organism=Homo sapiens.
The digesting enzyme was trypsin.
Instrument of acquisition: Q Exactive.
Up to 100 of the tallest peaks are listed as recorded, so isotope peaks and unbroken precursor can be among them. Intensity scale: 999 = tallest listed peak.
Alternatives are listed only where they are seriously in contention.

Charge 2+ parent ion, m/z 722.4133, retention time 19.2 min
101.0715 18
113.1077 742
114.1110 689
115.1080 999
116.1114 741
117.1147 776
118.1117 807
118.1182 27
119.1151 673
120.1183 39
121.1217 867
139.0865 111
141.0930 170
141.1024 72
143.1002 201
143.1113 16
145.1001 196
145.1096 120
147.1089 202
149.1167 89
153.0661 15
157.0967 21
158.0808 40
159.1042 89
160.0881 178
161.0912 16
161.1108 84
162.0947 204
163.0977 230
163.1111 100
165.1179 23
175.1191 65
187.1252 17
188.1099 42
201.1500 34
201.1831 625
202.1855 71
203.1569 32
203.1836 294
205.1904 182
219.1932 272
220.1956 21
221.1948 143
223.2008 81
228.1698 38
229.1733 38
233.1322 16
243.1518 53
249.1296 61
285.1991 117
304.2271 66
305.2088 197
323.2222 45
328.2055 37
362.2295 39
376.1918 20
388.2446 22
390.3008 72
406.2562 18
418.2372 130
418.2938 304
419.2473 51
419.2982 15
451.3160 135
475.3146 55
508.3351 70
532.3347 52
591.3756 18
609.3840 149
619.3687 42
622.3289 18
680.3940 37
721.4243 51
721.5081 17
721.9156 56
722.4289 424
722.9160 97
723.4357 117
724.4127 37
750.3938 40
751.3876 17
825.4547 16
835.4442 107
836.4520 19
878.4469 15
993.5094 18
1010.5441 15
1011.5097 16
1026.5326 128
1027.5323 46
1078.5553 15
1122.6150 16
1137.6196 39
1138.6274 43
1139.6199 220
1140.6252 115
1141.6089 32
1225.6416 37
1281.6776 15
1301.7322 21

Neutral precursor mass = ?
1442.812 Da [(m/z − 1.00728) × 2].

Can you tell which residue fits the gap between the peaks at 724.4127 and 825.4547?
The gap equals 101.0420 and corresponds to threonine (T), which has a residue mass of 101.0477.

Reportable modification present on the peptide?
Yes. Modification list: an iTRAQ 8-plex tag on the N-terminus and an iTRAQ 8-plex tag on K9.

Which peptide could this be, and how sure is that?
- [+304.2054]-IGGSTDTGK[+304.2054] (0.99)

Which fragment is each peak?
reporter 115.1080
reporter 121.1217
reporter 118.1117
reporter 117.1147
reporter 113.1077
reporter 116.1114
reporter 114.1110
reporter 119.1151
b1 418.2938
cleaved tag 305.2088
y3 609.3840
y1 451.3160
y8 1026.5326
b6 835.4442
a1 390.3008
y2 508.3351
b2 475.3146
b3 532.3347
y8 13C 1027.5323
b4 619.3687
reporter 120.1183
y4 724.4127
reporter 118.1182
b6 13C 836.4520
y3-H2O 591.3756
b8 993.5094
y5 825.4547
b1 13C 419.2982

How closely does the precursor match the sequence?
The calculated m/z equals 722.4168; accordingly, the error equals -4.8 ppm.

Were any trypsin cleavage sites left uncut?
Zero missed sites.

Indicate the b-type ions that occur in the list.
b1, b2, b3, b4, b6 and b8.

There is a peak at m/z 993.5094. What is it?
m/z: 993.5094 | Ion: b8 | Description: the first 8 residues (IGGSTDTG), charge 1+